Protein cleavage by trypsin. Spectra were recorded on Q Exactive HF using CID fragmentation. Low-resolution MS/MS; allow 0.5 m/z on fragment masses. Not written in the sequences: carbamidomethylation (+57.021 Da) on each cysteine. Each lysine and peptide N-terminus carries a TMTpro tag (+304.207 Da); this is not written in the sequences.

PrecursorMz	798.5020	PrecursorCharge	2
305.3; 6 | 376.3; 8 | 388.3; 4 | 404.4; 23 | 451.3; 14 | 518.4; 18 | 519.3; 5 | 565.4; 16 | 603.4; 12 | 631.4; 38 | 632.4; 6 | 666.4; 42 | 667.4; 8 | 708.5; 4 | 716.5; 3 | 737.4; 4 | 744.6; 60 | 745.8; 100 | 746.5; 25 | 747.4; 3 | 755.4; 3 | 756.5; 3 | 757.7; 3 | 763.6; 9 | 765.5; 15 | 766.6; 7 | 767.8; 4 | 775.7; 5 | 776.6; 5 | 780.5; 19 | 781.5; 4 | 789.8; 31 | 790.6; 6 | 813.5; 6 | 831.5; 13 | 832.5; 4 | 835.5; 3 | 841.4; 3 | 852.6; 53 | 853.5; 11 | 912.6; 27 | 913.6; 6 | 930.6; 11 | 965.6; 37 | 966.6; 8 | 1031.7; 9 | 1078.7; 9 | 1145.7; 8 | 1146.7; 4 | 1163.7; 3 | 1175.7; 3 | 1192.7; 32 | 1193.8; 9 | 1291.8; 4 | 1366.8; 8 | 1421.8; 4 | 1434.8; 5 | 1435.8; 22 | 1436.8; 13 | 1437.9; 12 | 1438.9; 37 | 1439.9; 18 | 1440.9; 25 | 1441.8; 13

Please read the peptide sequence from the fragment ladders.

Since the precursor at m/z 798.5020 has charge 2+, its neutral mass is 1594.989 Da.

y series, C-terminal end first, starting from the mass of water plus a proton (19.018):
y1 451.3: +432.3 = K(+304.21)
y2 565.4: +114.1 = N
y3 666.4: +101.0 = T
y4 765.5: +99.1 = V
y5 852.6: +87.1 = S
y6 965.6: +113.0 = L/I
y7 1078.7: +113.1 = L/I
y8 1192.7: +114.0 = N
The gap from the last y ion to the whole peptide (MH+) is 403.3, which corresponds to V with the terminal +304.21

The b ladder begins at 1.007 (a proton) and is read from the N-terminus:
b1 404.4: +403.4 = V with the terminal +304.21
b2 518.4: +114.0 = N
b3 631.4: +113.0 = L/I
b4 744.6: +113.2 = L/I
b5 831.5: +86.9 = S
b6 930.6: +99.1 = V
b7 1031.7: +101.1 = T
b8 1145.7: +114.0 = N
Last b -> MH+ - H2O (whole peptide): 432.3 = K(+304.21)

Answer: the peptide is VNIISVTNK, with calculated mass 1594.990 Da. Telling L from I takes more than these masses.

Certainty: high, 99%
Fragment assignments: a1 = 376.3, b1 = 404.4, y1 = 451.3, b2 = 518.4, b2 13C = 519.3, y2 = 565.4, a3 = 603.4, b3 = 631.4, b3 13C = 632.4, y3 = 666.4, y3 13C = 667.4, a4 = 716.5, b4 = 744.6, y4 = 765.5, y4 13C = 766.6, precursor-H2O^2 = 789.8, b5-H2O = 813.5, b5 = 831.5, b5 13C = 832.5, y5-NH3 = 835.5, y5 = 852.6, y5 13C = 853.5, b6-H2O = 912.6, b6 = 930.6, y6 = 965.6, y6 13C = 966.6, b7 = 1031.7, y7 = 1078.7, b8 = 1145.7, b8 13C = 1146.7, y8-NH3 = 1175.7, y8 = 1192.7, y8 13C = 1193.8